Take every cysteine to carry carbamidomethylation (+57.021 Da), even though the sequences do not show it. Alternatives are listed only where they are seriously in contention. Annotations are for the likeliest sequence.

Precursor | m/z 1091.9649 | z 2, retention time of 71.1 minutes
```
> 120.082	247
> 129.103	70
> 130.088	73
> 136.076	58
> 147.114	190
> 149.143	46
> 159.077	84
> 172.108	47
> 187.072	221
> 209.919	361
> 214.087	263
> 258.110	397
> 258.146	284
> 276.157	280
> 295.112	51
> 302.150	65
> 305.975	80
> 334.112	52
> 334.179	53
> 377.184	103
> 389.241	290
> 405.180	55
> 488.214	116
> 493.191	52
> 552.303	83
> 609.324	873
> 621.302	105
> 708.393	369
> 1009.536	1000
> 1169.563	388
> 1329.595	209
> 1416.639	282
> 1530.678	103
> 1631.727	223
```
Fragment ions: 120.082 is immonium F; 129.103 is y(1)-H2O+; 130.088 is y(1)-NH3+; 136.076 is immonium Y; 147.114 is y(1)+; 159.077 is a(2)+; 187.072 is b(2)+; 258.110 is b(3)+; 258.146 is y(2)-H2O+; 276.157 is y(2)+; 295.112 is internal-FM(ox); 302.150 is internal-PGF; 334.179 is internal-GYI; 377.184 is a(4)+; 389.241 is y(3)+; 405.180 is b(4)+; 488.214 is b(5)-CH4SO+; 552.303 is y(4)+; 609.324 is y(5)+; 621.302 is internal-PGFVGY; 708.393 is y(6)+; 1009.536 is y(9)+; 1169.563 is y(10)+; 1329.595 is y(11)+; 1416.639 is y(12)+; 1530.678 is y(13)+; 1631.727 is y(14)+
Top hit: GEAFM(ox)TNSCCPGFVGYIEK (confidence 99%)
Elemental formula: C94H139N23O31S3 | Monoisotopic mass: 2181.9169 Da | Intensity explained: 87% | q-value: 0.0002 | Species: Clostridioides difficile

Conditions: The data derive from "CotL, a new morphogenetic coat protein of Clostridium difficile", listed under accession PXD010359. The sample was taken from Clostridioides difficile 630. Sample details: strain: 630; material: spores; extract: total spore proteins, urea 8 M. For digestion, trypsin was used. These are HCD spectra acquired on Q Exactive HF.